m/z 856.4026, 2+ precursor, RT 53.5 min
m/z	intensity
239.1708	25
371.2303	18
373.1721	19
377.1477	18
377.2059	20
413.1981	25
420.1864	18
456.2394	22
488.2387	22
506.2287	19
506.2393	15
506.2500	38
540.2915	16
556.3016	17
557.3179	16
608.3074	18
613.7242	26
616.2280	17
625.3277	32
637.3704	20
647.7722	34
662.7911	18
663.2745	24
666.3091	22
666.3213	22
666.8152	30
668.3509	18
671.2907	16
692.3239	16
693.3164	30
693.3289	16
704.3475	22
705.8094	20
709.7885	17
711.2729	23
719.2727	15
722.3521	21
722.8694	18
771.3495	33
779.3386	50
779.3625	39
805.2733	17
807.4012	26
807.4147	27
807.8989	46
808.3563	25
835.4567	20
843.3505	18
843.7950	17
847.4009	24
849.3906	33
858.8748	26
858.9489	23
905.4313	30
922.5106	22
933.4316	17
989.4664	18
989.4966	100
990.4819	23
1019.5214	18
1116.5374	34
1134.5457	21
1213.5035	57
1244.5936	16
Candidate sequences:
  GLLSQGS(ph)PLSWEETK: 0.98
PTMs: phosphorylation on S7 | Elemental formula: C72H115N18O28P | Theoretical neutral mass: 1710.7866 Da | Bond coverage: 9 of 14 | From protein: Glutamate--cysteine ligase catalytic subunit (GCLC, P48506) | Location: 2-16
Labelled peaks: 377.2059 y3; 506.2500 y4; 692.3239 y5; 779.3625 y6; 989.4966 y8; 1213.5035 y10; 671.2907 y11²⁺; 771.3495 y13²⁺; 371.2303 b4; 556.3016 b6; 933.4316 b9; 488.2387 y4-H2O; 705.8094 y12-H2O²⁺; 722.3521 y13-H3PO4²⁺; 625.3277 b7-H3PO4; 835.4567 b9-H3PO4; 922.5106 b10-H3PO4; 807.4147 parent-H3PO4²⁺; 847.4009 parent-H2O²⁺

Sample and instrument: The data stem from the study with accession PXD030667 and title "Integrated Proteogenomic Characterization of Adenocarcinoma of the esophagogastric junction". Biological source: Homo sapiens. Cleaved with trypsin. The measurements were made on autoflex.